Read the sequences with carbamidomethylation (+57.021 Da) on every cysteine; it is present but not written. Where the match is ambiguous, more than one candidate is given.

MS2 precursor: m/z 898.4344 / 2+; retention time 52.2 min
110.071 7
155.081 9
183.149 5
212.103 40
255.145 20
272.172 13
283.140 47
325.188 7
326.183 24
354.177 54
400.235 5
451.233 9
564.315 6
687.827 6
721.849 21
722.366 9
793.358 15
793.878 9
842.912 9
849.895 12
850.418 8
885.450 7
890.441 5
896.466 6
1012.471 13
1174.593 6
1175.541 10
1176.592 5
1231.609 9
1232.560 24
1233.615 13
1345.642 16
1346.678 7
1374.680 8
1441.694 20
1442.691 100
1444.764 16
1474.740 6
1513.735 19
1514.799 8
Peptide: PGGAAPLGYDFWYQ[+0.9840]PR
Probability: 0.85
Lower-ranked matches: something unlisted - 0.15
Modified residues: deamidation on Q14; Formula: C86H114N20O23; Calculated mass: 1794.8366 Da; Error: +9.8 ppm; Matched intensity: 68%; Protein's organism: Homo sapiens; Neutral mass: 1794.854 Da
Fragment assignments: 155.081 b2 | 212.103 b3 | 255.145 y2-NH3 | 272.172 y2 | 283.140 b4 | 326.183 a5 | 354.177 b5 | 451.233 b6 | 564.315 b7 | 721.849 y11(2+) | 849.895 y15(2+) | 1012.471 y7 | 1232.560 b12 | 1345.642 y10 | 1442.691 y11 | 1513.735 y12

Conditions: Sample organism: Homo sapiens. Enzyme: trypsin. Peptide fragmentation: HCD.